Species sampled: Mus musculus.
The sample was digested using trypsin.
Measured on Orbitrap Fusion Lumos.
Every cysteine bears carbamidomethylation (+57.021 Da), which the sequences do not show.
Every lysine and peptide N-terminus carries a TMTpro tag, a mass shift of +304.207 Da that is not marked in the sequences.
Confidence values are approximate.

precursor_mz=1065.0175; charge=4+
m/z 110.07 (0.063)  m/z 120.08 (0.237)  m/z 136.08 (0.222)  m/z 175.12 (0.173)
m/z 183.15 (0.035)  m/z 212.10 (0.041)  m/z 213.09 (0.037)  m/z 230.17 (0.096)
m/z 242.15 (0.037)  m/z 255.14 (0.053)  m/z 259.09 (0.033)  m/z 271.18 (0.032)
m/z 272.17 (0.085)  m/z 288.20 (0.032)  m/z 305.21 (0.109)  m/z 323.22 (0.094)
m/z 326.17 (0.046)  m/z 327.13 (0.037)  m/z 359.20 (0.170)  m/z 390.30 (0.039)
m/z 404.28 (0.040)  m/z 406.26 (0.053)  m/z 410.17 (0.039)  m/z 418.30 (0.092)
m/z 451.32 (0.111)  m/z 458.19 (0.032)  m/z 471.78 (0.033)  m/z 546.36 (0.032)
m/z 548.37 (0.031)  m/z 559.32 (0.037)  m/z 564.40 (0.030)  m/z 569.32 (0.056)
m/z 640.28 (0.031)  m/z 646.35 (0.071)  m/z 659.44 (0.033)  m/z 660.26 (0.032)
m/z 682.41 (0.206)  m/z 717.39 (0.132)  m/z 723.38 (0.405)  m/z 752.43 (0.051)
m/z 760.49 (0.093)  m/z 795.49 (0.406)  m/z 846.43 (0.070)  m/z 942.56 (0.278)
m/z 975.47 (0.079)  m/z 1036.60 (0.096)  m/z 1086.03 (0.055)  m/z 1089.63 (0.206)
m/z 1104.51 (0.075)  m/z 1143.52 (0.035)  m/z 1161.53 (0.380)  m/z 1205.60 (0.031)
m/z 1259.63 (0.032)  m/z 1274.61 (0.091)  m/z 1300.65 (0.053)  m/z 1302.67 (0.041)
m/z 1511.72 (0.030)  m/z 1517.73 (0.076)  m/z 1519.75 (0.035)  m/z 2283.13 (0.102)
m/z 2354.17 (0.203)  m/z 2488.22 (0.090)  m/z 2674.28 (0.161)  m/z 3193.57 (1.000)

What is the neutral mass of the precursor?
M = (m/z − 1.00728) × 4 = 4256.041 Da.

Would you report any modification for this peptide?
Yes: oxidation on M12.

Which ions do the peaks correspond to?
- b4, 795.49
- y11, 1161.53
- b5, 942.56
- imm(F), 120.08
- imm(Y), 136.08
- b3, 682.41
- b6, 1089.63
- b17, 2354.17
- y1, 175.12
- y3, 359.20
- y7, 717.39
- tag ion, 305.21
- b16, 2283.13
- y12, 1274.61
- y2, 272.17
- y9, 975.47
- y10, 1104.51
- y6, 646.35
- y8, 846.43
- imm(H), 110.07
- b2, 569.32
- b1, 406.26
- y2-NH3, 255.14
- internal-PN, 212.10
- y5, 559.32
- internal-PND, 327.13
- y11-H2O, 1143.52
- internal-EE, 259.09
- internal-NDEV, 458.19

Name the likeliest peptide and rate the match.
TYLLFFPNDEVM[+15.9949]HQNLAYYTAMLGEEEASSISPR (95%)
Probably co-isolated: IQLTFEATLQQLEAPYNSDTVLVHR/3 at m/z 1064.24, with b2 546.36, b3 659.44, b4 760.49, b6 1036.60, y11 1300.65